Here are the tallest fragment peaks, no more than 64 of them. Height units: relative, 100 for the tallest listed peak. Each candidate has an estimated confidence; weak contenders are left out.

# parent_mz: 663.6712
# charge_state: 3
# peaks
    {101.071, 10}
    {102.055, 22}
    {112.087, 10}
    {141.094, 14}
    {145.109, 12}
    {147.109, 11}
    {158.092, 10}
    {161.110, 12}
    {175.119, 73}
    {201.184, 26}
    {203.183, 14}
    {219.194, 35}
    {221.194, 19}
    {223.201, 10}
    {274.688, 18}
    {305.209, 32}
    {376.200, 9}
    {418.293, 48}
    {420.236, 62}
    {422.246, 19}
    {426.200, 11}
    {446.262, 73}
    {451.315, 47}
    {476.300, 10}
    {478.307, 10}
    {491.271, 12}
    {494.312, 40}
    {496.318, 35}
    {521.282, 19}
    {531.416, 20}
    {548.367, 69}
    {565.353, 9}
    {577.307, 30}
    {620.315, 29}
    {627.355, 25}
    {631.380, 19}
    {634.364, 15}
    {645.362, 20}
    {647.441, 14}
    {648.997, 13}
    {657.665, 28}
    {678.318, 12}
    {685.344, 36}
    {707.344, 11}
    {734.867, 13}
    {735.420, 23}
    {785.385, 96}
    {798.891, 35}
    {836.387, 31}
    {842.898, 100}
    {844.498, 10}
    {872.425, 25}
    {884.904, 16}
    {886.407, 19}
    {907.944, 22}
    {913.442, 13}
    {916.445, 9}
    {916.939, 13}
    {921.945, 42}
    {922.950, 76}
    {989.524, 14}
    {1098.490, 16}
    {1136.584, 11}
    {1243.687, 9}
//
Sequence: [+304.2054]-DAESEFDRTLQFAR
Match confidence: near certain, 99%
Close rivals: nothing close
PTMs: an iTRAQ 8-plex tag on the N-terminus; Chemical formula: C79[13C]7H133N24[15N]O29; Monoisotopic mass: 1987.9906 Da; Error: +0.6 ppm; Share of listed intensity explained: 47%; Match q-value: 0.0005; Protein's organism: Phaeodactylum tricornutum; Precursor neutral mass: 1987.992 Da
Ion assignments:
m/z 785.385: y13++
m/z 175.119: y1+
m/z 446.262: y7++
m/z 420.236: b1+
m/z 685.344: y11++
m/z 798.891: b11++
m/z 305.209: whole tag
m/z 836.387: b5+
m/z 577.307: y9++
m/z 620.315: b3+
m/z 657.665: prec-H2O+++
m/z 872.425: b12++
m/z 735.420: y6+
m/z 907.944: b13++
m/z 102.055: imm. E
m/z 521.282: y4+
m/z 1098.490: b7+
m/z 634.364: y5+
m/z 989.524: y8-NH3+
m/z 734.867: b10++
m/z 491.271: b2+
m/z 678.318: b9++
m/z 707.344: b4+
m/z 1136.584: y9-NH3+
m/z 158.092: y1-NH3+
m/z 101.071: imm. Q
m/z 112.087: imm. R-NH3
m/z 376.200: y3-NH3+

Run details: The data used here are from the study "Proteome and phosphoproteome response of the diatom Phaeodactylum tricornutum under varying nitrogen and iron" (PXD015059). The sample is from Phaeodactylum tricornutum. Conditions of this sample: material: cells. Digestion enzyme: trypsin. MS instrument: LTQ Orbitrap Velos.